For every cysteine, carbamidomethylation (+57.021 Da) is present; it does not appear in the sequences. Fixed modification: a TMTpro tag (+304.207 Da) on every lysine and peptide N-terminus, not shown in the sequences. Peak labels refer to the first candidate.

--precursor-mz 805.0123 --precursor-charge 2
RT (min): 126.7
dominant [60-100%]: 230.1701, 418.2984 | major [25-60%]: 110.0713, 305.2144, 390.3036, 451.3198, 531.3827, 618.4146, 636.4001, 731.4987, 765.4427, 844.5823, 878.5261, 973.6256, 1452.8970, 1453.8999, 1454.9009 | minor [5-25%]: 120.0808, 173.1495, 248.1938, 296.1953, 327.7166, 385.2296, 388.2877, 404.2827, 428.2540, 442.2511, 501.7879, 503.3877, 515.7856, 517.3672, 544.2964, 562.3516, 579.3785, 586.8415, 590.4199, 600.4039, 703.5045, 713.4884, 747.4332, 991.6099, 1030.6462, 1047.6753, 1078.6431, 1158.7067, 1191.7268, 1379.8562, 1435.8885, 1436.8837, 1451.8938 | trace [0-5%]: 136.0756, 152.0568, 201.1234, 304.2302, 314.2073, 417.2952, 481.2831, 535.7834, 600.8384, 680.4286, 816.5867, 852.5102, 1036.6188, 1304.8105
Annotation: 451.32 y1; 579.38 y2; 636.40 y3; 765.44 y4; 878.53 y5; 991.61 y6; 1078.64 y7; 1191.73 y8; 418.30 b1; 531.38 b2; 618.41 b3; 731.50 b4; 844.58 b5; 973.63 b6; 1030.65 b7; 1158.71 b8; 562.35 y2-17; 747.43 y4-18; 600.40 b3-18; 713.49 b4-18; 390.30 a1; 503.39 a2; 590.42 a3; 703.50 a4; 816.59 a5; 201.12 LS internal; 296.20 LSL-18 internal; 314.21 LSL internal; 305.21 cleaved tag
Peptide: ILSLLEGQK 99%
Modifications: only the fixed ones | Chemical formula: C61[13C]14H131N13[15N]4O20 | Monoisotopic mass: 1608.0107 Da | Precursor mass error: -0.4 ppm | Intensity explained: 62% | Protein: Aldehyde dehydrogenase family 3 member A2 (ALDH3A2, P51648) | Protein positions: 291-299 | Residues the ladder does not order: none

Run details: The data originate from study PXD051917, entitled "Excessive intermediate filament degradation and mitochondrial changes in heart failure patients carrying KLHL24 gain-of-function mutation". The sample originates from Homo sapiens. The study asks how a gain-of-function mutation in the ubiquitin ligase adaptor KLHL24 causes heart failure. It compares patient-derived induced pluripotent stem cell cardiomyocytes carrying the mutation with gene-repaired isogenic controls by TMT proteomics, and patient left ventricle tissue with control tissue by label-free proteomics. The digestion used trypsin. Fragmentation by HCD; spectra measured on Orbitrap Exploris 480.